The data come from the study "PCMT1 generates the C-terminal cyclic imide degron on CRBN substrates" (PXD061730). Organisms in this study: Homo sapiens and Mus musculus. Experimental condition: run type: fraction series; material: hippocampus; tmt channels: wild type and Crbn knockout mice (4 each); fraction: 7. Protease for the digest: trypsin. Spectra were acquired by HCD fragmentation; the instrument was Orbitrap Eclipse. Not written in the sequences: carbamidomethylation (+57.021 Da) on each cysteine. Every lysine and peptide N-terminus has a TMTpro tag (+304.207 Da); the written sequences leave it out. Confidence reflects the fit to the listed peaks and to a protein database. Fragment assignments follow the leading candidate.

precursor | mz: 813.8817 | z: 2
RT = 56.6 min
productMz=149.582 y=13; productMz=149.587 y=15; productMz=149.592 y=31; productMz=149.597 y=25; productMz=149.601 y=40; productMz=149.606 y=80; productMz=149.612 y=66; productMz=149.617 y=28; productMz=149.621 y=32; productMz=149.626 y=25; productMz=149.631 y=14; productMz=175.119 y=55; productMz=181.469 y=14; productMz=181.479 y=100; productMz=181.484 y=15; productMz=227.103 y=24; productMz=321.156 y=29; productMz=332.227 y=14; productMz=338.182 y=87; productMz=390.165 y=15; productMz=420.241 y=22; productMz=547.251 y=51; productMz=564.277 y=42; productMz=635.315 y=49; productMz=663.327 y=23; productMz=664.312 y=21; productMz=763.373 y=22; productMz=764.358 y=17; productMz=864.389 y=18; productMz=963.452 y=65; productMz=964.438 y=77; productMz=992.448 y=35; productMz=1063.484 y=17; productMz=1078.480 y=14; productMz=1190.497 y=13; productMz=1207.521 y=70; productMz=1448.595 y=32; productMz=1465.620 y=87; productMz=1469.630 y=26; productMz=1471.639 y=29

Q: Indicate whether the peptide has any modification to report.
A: Yes, list deamidation on Q2.

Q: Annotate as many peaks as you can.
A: y2+ 338.182; y10+ 1207.521; y8+ 963.452; y1+ 175.119; y4-NH3+ 547.251; y5+ 635.315; y4+ 564.277; b6+ 992.448; y2-NH3+ 321.156; PE internal 227.103; y6+ 763.373; b1+ 420.241; b3+ 664.312; b5+ 864.389; b7+ 1063.484; PEY internal 390.165; y9+ 1078.480; y10-NH3+ 1190.497

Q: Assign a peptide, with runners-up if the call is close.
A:
1. DQ(deam)DAEQAPEYR, probable, 95%

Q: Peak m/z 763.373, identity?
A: The peak at m/z 763.373 belongs to y6+, i.e. the last 6 residues (QAPEYR), charge 1+.

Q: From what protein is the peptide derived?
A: Myelin-oligodendrocyte glycoprotein (Mog, Q61885, Mus musculus), residues 84 to 94.

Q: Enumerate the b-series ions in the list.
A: b1, b3, b5, b6 and b7.

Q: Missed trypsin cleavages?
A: Zero.